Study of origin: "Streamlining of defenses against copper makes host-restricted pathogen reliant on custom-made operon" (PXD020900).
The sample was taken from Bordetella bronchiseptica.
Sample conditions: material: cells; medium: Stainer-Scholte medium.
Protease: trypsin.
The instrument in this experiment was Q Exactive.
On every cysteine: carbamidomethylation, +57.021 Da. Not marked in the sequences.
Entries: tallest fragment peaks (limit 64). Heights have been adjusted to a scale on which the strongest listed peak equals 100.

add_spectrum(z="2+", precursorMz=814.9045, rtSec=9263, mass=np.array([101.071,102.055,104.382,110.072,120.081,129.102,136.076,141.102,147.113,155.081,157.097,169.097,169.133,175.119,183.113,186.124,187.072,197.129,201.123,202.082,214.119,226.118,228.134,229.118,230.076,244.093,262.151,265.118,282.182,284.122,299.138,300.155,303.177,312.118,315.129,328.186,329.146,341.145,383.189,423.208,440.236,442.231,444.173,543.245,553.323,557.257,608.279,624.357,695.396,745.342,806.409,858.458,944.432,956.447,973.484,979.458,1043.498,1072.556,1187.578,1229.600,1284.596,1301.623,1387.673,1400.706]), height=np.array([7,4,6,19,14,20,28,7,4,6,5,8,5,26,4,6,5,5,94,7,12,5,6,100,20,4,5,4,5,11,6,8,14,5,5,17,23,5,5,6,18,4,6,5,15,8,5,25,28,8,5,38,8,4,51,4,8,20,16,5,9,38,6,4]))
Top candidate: DLVNDVDYAALHQR, probability 99%
Molecular formula: C70H109N21O24
Calculated mass: 1627.7954 Da
Bond coverage: 12 of 13
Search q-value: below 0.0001
Source protein: CobW/P47K family protein (L490_5037, A0ABR4RG18)
Protein positions: 169-182
Measured neutral mass: 1627.794 Da
Identified fragments: 229.118 is b2, 201.123 is a2, 973.484 is y8, 1301.623 is y11, 858.458 is y7, 695.396 is y6, 136.076 is immonium Y, 175.119 is y1, 624.357 is y5, 329.146 is internal VND, 230.076 is internal ND, 1072.556 is y9, 110.072 is immonium H, 440.236 is y3, 328.186 is b3, 1187.578 is y10, 553.323 is y4, 303.177 is y2, 214.119 is internal VN, 1284.596 is y11-NH3, 557.257 is b5, 202.082 is internal ND-CO, 101.071 is immonium Q, 444.173 is internal NDVD, 423.208 is y3-NH3, 186.124 is internal VN-CO, 1400.706 is y12, 442.231 is b4
Likely also present: IDAAGPADAGFAGTSVVQAHMTNSR/3 at m/z 815.39, with 262.151 is y2, 300.155 is b3, 608.279 is y5, 745.342 is y6, 944.432 is y8, 1043.498 is y9, 1229.600 is y11, 1387.673 is y13